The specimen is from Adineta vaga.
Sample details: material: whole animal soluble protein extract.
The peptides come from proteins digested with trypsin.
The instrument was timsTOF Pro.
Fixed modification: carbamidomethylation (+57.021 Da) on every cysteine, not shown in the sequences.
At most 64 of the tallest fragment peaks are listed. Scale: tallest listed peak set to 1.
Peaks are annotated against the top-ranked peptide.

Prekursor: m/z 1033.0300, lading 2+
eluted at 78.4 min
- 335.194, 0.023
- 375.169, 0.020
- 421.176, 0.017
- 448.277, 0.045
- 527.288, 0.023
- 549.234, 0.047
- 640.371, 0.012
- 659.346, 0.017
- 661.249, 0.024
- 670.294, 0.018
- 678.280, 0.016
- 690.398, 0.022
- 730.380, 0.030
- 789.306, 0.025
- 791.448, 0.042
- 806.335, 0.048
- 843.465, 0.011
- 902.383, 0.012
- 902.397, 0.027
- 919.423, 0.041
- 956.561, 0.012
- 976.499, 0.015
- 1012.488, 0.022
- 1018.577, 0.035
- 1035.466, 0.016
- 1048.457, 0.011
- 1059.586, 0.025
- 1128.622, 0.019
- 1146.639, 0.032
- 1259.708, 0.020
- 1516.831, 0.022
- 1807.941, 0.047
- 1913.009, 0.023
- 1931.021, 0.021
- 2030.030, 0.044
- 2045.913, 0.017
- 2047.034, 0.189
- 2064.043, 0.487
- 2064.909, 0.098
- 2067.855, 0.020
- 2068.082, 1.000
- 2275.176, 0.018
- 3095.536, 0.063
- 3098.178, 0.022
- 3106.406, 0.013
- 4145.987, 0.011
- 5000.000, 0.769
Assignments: 335.19 -> y3, 448.28 -> y4, 690.40 -> y6, 791.45 -> y7, 1018.58 -> y9, 1146.64 -> y10, 1259.71 -> y11, 1516.83 -> y13, 1807.94 -> y15, 421.18 -> b3, 549.23 -> b4, 678.28 -> b5, 806.34 -> b6, 919.42 -> b7, 1128.62 -> y10-H2O, 661.25 -> b5-NH3, 789.31 -> b6-NH3, 902.38 -> b7-NH3
Leading candidate: QEYQEQIQNLTEILSTK
Estimated probability: 90%
Mods: none; Monoisotopic mass: 2064.0375 Da; Share of listed intensity explained: 15%; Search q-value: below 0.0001